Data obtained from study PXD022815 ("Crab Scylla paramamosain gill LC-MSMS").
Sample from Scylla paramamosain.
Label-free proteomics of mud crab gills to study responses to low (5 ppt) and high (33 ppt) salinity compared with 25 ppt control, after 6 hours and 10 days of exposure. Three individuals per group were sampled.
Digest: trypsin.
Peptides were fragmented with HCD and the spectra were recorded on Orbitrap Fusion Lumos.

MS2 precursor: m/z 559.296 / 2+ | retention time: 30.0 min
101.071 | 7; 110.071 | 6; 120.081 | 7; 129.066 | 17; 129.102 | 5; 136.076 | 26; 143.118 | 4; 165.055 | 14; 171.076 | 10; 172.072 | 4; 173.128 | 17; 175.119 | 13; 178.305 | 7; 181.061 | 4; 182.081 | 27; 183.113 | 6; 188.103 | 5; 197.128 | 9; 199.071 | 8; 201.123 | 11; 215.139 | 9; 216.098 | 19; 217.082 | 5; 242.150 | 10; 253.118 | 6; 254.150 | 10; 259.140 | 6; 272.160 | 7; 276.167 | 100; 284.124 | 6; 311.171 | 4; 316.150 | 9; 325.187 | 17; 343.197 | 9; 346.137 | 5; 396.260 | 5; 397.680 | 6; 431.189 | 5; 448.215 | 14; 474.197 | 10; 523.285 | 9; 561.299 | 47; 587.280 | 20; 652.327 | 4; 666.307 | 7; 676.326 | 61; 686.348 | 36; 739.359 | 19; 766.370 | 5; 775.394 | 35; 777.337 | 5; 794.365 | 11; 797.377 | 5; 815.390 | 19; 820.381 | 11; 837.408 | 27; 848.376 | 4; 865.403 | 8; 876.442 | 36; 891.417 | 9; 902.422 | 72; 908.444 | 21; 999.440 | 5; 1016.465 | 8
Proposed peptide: AGLTVDIGDTR
Reliability: high, 99%
Explained intensity: 42%
Specificity: one end was not made by the enzyme
Fragment ions:
m/z 175.119: y1
m/z 276.167: y2
m/z 448.215: y4
m/z 561.299: y5
m/z 676.326: y6
m/z 775.394: y7
m/z 876.442: y8
m/z 129.066: b2
m/z 242.150: b3
m/z 343.197: b4
m/z 259.140: y2-NH3
m/z 431.189: y4-NH3
m/z 325.187: b4-H2O
m/z 101.071: a2
m/z 254.150: GLT-H2O internal
m/z 272.160: GLT internal
m/z 316.150: TVD internal